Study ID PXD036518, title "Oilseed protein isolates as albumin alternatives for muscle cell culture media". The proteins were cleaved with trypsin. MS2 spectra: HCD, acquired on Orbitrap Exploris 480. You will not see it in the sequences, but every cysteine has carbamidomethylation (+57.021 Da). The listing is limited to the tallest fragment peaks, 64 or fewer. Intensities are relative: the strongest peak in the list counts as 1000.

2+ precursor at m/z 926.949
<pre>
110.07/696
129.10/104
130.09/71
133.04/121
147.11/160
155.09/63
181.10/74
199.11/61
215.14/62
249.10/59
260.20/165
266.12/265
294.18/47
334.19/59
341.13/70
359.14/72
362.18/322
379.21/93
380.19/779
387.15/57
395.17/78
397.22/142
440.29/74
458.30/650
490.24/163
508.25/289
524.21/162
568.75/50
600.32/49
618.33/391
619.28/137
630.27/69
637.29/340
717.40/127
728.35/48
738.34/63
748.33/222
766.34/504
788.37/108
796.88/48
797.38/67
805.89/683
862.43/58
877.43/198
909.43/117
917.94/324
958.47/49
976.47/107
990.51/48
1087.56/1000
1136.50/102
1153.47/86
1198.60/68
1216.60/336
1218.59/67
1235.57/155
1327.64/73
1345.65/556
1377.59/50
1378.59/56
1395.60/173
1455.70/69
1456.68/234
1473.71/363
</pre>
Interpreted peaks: 147.11 y1 +K, 260.20 y2 +L, 458.30 y4 +PT, 618.33 y5 +C, 717.40 y6 +V, 877.43 y7 +C, 990.51 y8 +L, 1087.56 y9 +P, 1216.60 y10 +E, 1345.65 y11 +E, 1473.71 y12 +Q, 805.89 y13++ +H, 862.43 y14++ +L, 380.19 b3 +ELH, 508.25 b4 +Q, 637.29 b5 +E, 766.34 b6 +E, 976.47 b8 +PL, 1136.50 b9 +C, 568.75 b9++, 1235.57 b10 +V, 1395.60 b11 +C, 129.10 y1-H2O, 130.09 y1-NH3, 440.29 y4-H2O, 600.32 y5-H2O, 1198.60 y10-H2O, 1327.64 y11-H2O, 1455.70 y12-H2O, 1456.68 y12-NH3, 728.35 y12-H2O++, 796.88 y13-H2O++, 797.38 y13-NH3++, 362.18 b3-H2O, 490.24 b4-H2O, 619.28 b5-H2O, 748.33 b6-H2O, 958.47 b8-H2O, 1377.59 b11-H2O, 1378.59 b11-NH3, 215.14 a2, 738.34 a6, 917.94 prec-H2O++, 181.10 internal-PT-H2O, 199.11 internal-PT, 266.12 internal-HQ, 341.13 internal-CPT-H2O, 359.14 internal-CPT, 379.21 internal-LHQ, 387.15 internal-QEE, 395.17 internal-HQE, 524.21 internal-HQEE, 630.27 internal-PLCVC, 110.07 imm H, 133.04 imm C(cam)
Interpretation: ELHQEEPLCVCPTLK (secure)
Modified residues: only the fixed ones
Elemental formula: C79H129N21O26S2
Theoretical neutral mass: 1851.8859 Da
Share of listed intensity explained: 94%
Bonds covered: 13 of 14
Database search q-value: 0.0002
Neutral mass: 1851.883 Da
Cleavage: one end was not made by the enzyme